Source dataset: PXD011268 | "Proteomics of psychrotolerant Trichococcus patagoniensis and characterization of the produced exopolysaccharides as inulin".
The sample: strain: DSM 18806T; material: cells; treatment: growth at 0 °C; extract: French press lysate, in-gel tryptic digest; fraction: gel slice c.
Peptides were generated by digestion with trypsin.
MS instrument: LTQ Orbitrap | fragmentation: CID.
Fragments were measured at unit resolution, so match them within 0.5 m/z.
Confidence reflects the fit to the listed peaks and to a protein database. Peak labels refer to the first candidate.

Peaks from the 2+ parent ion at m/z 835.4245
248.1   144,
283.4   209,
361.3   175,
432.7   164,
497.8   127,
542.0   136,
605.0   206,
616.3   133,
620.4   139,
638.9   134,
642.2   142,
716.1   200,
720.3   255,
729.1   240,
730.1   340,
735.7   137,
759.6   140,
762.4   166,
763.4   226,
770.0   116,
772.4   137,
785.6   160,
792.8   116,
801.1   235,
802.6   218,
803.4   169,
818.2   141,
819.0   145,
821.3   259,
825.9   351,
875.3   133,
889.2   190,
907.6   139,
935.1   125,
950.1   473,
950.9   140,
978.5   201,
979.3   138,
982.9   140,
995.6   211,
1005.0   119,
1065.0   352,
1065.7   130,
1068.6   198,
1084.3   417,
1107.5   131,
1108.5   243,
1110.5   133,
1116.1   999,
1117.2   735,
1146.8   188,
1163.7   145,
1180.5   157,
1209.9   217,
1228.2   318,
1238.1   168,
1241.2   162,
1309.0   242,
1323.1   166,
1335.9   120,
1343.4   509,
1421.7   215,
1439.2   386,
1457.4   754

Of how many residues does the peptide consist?
The peptide has 14 residues.

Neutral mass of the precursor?
Evaluating 2 × (m/z − 1.00728) gives 1668.834 Da.

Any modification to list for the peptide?
Negative.

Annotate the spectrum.
248.1 is y2, 605.0 is b5, 720.3 is b6 or y12-H2O²⁺, 729.1 is y12²⁺, 821.3 is y7, 950.1 is y8, 1228.2 is y10, 1343.4 is y11, 1457.4 is y12

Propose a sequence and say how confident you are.
LVNDYDEFEIALTK
Conf.: 99%
Not ruled out: none close

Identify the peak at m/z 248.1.
The signal at m/z 248.1 corresponds to y2, namely the last 2 residues (TK), charge 1+.